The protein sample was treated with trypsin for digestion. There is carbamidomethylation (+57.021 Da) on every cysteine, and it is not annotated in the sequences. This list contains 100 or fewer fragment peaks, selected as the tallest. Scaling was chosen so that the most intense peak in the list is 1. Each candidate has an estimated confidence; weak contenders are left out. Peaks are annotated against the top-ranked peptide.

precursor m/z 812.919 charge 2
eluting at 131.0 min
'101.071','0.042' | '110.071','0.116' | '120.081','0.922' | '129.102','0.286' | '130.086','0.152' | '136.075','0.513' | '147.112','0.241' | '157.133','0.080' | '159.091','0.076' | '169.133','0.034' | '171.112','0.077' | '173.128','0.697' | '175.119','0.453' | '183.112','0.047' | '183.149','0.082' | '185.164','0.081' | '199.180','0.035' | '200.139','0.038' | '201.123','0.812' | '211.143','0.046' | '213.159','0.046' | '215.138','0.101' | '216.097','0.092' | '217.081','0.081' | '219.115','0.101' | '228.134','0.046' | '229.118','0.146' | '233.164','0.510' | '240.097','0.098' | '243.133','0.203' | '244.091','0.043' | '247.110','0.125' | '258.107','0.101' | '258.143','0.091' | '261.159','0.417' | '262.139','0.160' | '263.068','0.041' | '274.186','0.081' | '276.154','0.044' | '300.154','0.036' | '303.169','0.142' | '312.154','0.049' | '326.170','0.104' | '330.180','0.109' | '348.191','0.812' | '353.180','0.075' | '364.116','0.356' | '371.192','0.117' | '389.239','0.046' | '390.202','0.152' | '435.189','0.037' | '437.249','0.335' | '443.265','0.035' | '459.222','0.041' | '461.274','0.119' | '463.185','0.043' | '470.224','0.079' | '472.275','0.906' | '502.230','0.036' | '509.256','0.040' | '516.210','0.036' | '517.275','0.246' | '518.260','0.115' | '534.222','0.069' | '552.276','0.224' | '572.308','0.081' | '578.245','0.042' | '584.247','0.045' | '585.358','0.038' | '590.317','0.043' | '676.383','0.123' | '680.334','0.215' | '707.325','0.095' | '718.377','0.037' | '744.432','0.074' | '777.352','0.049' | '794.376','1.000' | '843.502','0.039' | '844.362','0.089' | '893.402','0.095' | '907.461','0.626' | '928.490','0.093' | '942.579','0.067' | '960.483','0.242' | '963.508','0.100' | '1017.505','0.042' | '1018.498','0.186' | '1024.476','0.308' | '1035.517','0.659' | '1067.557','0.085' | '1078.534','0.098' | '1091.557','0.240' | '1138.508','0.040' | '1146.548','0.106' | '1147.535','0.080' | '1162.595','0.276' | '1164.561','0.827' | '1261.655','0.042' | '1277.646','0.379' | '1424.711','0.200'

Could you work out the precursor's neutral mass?
In daltons, 1623.823, from (m/z − 1.00728) × 2.

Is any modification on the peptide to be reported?
The answer is no.

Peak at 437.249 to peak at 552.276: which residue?
Gap 115.027: aspartate (D), residue mass 115.027.

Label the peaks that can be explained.
175.119 (y1), 274.186 (y2), 437.249 (y3), 552.276 (y4), 680.334 (y5), 794.376 (y6), 907.461 (y7), 1035.517 (y8), 518.260 (y8^2), 1164.561 (y9), 1277.646 (y10), 1424.711 (y11), 201.123 (b2), 348.191 (b3), 461.274 (b4), 590.317 (b5), 718.377 (b6), 777.352 (y6-NH3), 1017.505 (y8-H2O), 1018.498 (y8-NH3), 509.256 (y8-H2O^2), 1146.548 (y9-H2O), 1147.535 (y9-NH3), 183.112 (b2-H2O), 330.180 (b3-H2O), 443.265 (b4-H2O), 572.308 (b5-H2O), 173.128 (a2), 200.139 (int. IN-CO), 215.138 (int. LE-CO), 216.097 (int. QD-CO), 228.134 (int. IN), 233.164 (int. IF-CO), 240.097 (int. EQ-H2O), 243.133 (int. LE), 244.091 (int. QD), 258.107 (int. EQ), 261.159 (int. IF), 353.180 (int. LEQ-H2O), 371.192 (int. LEQ), 390.202 (int. FLE), 101.071 (imm Q), 120.081 (imm F), 136.075 (imm Y)

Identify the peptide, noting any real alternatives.
SIFLEQINQDYVR - secure